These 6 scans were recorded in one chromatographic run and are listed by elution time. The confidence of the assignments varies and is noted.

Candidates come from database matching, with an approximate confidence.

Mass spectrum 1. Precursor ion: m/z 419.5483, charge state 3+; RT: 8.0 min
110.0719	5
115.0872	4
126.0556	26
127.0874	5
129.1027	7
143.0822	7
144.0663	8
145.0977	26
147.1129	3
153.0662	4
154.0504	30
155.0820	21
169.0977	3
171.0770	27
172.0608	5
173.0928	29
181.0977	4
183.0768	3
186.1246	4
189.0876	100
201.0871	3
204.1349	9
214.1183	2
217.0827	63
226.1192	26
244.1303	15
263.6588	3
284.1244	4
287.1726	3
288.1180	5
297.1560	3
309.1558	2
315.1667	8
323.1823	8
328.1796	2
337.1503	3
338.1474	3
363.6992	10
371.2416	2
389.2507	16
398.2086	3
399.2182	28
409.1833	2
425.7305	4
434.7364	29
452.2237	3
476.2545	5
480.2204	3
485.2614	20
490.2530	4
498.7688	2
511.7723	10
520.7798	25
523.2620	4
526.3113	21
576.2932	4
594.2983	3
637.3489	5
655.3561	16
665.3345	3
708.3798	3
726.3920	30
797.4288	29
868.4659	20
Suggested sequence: SEATAAAEHK[Carbamidomethyl]GK (high)
Modified residues: carbamidomethylation on K10 | Chemical formula: C51H85N17O20 | Calculated monoisotopic mass: 1255.6157 Da | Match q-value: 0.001
Marked peaks: imm(H) at 110.0719, int AA-CO at 115.0872, y1-H2O+ at 129.1027, int AA at 143.0822, int AT-CO at 145.0977, y1+ at 147.1129, int AT-H2O at 155.0820, int AT at 173.0928, int EA-H2O at 183.0768, y2-H2O+ at 186.1246, a2+ at 189.0876, int EA at 201.0871, y2+ at 204.1349, int AAA at 214.1183, b2+ at 217.0827, int ATA-H2O at 226.1192, int ATA at 244.1303, y4++ at 263.6588, b3+ at 288.1180, int ATAA at 315.1667, int HK[Carbamidomethyl] at 323.1823, y5++ at 328.1796, int AEH at 338.1474, y6++ at 363.6992, y3-H2O+ at 371.2416, y3+ at 389.2507, y7++ at 399.2182, int AAEH at 409.1833, y8-H2O++ at 425.7305, y8++ at 434.7364, int EHK[Carbamidomethyl] at 452.2237, y9-H2O++ at 476.2545, y9++ at 485.2614, y10-H2O++ at 511.7723, y10++ at 520.7798, int AEHK[Carbamidomethyl] at 523.2620, y4+ at 526.3113, y11-H2O++ at 576.2932, y5-H2O+ at 637.3489, y5+ at 655.3561, y6-H2O+ at 708.3798, y6+ at 726.3920, y7+ at 797.4288, y8+ at 868.4659

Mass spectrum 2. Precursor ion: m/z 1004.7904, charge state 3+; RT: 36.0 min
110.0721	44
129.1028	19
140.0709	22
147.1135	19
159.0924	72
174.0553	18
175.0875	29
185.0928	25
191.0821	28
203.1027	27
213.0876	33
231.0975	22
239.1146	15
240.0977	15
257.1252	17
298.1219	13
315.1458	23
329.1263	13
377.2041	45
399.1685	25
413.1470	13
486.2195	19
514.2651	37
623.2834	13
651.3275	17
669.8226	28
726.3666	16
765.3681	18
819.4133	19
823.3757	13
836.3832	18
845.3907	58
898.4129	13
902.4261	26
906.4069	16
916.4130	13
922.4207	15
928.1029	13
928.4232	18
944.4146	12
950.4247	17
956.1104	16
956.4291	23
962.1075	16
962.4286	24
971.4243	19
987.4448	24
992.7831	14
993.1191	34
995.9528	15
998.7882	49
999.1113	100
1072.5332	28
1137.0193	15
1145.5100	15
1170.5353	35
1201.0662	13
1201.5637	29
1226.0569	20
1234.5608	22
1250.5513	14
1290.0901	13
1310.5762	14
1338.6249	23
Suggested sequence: unknown

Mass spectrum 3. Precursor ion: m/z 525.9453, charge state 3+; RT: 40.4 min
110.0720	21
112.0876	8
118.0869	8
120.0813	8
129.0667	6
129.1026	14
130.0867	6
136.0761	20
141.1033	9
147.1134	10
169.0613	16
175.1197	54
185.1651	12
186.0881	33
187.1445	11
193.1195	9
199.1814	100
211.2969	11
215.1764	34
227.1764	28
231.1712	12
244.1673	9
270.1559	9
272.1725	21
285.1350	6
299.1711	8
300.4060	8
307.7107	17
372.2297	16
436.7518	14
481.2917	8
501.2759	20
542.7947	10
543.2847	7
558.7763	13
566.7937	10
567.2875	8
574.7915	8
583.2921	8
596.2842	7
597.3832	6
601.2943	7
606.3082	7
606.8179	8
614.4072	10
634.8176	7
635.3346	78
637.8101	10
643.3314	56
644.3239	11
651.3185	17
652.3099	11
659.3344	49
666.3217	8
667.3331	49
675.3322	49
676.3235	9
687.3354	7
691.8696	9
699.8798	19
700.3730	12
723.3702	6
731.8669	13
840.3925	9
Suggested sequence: LLGQM[Dioxidation]EEEGILRR (moderate)
Marked peaks: imm(R-NH3) at 112.0876, y1+ at 175.1197, a2+ at 199.1814, b2+ at 227.1764, int LGQ at 299.1711, y5++ at 307.7107, y6++ at 372.2297, y7++ at 436.7518, y8++ at 501.2759, y5-NH3+ at 597.3832, y5+ at 614.4072, y10-H2O++ at 637.8101, y11-H2O++ at 666.3217, y11++ at 675.3322, y12-NH3++ at 723.3702, y12++ at 731.8669

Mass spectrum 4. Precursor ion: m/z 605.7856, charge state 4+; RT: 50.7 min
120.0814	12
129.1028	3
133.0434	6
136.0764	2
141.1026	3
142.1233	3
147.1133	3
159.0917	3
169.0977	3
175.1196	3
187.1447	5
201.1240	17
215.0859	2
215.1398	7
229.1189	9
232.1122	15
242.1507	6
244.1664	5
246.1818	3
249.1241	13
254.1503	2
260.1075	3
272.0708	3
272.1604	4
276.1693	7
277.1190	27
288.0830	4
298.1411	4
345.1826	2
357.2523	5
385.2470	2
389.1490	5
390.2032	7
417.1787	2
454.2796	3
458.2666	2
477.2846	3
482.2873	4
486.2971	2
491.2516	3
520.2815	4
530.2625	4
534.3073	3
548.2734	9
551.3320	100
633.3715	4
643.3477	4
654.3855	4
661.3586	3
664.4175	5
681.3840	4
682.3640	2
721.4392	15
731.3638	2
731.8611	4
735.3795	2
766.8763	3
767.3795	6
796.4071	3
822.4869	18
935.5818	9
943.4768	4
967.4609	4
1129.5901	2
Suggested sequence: VEC[Carbamidomethyl]VGDDIAWM[Oxidation]K[Carbamidomethyl]FDAQGHLR (very low) / VEC[Carbamidomethyl]VGDDIAW[Oxidation]MK[Carbamidomethyl]FDAQGHLR (very low)
The site of the modification is ambiguous.
Marked peaks, taking the likeliest candidate: imm(F) at 120.0814, imm(C(cam)) at 133.0434, imm(W) at 159.0917, y1+ at 175.1196, a2+ at 201.1240, b2+ at 229.1189, b3+ at 389.1490, y4+ at 482.2873, y6+ at 681.3840, y11++ at 731.3638, y11++ M+1 at 731.8611, y12++ at 766.8763, y7+ at 796.4071, y8+ at 943.4768

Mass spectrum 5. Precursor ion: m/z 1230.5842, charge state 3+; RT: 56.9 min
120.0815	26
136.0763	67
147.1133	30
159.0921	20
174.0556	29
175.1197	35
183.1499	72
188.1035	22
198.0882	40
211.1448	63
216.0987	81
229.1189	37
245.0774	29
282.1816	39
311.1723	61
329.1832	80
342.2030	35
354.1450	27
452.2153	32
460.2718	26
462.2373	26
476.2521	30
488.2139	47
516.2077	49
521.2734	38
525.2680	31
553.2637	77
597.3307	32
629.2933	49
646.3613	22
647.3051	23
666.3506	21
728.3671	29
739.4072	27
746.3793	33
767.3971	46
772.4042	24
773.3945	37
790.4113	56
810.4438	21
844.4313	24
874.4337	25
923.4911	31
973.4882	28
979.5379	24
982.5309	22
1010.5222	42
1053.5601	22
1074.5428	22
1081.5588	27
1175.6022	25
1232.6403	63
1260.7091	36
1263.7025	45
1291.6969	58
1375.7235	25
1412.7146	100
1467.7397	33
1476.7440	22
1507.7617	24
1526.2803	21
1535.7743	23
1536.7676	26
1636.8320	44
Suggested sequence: NTIFTNVAETSDGGVYWEGIDEPLASGVTITSW[Dioxidation]K (low)
Marked peaks: imm(F) at 120.0815, imm(Y) at 136.0763, y1+ at 147.1133, imm(W) at 159.0921, int PL-CO at 183.1499, a2+ at 188.1035, b2-H2O+ at 198.0882, int PL at 211.1448, b2+ at 216.0987, int ID at 229.1189, int DE at 245.0774, int PLA at 282.1816, b3-H2O+ at 311.1723, b3+ at 329.1832, y3+ at 452.2153, int FTNV at 462.2373, b4+ at 476.2521, y4+ at 553.2637, y5+ at 666.3506, y6+ at 767.3971, b7-H2O+ at 772.4042, b7+ at 790.4113, b8-NH3+ at 844.4313, y8+ at 923.4911, y9+ at 1010.5222, y10+ at 1081.5588, y12+ at 1291.6969, y14+ at 1535.7743, y14+ M+1 at 1536.7676

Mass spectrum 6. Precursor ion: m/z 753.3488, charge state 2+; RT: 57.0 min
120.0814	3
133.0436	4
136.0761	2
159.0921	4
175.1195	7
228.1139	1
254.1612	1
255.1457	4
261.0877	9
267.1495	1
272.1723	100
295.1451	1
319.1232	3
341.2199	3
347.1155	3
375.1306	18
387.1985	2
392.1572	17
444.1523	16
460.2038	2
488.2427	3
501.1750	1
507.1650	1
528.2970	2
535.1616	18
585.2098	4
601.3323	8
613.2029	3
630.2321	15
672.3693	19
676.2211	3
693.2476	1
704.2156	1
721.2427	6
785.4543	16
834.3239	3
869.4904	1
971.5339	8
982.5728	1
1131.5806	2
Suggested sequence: YD[Dehydrated]NC[Carbamidomethyl]WLALTDPR (high)
Modified residues: dehydration on D2 and carbamidomethylation on C4 | Chemical formula: C67H96N18O20S | Calculated monoisotopic mass: 1504.6769 Da | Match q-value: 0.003
Marked peaks: imm(C(cam)) at 133.0436, imm(Y) at 136.0761, imm(W) at 159.0921, y1+ at 175.1195, y2-H2O+ at 254.1612, y2-NH3+ at 255.1457, b2+ at 261.0877, y2+ at 272.1723, int C[Carbamidomethyl]W-CO at 319.1232, int C[Carbamidomethyl]W at 347.1155, b3+ at 375.1306, y3+ at 387.1985, int C[Carbamidomethyl]WL at 460.2038, y4+ at 488.2427, a4+ at 507.1650, b4+ at 535.1616, y5+ at 601.3323, y6+ at 672.3693, a5+ at 693.2476, b5-NH3+ at 704.2156, b5+ at 721.2427, y7+ at 785.4543, b6+ at 834.3239, y8+ at 971.5339

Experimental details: organism=Homo sapiens. Proteins were cut into peptides with trypsin. Acquisition details: instrument Q Exactive, fragmentation HCD.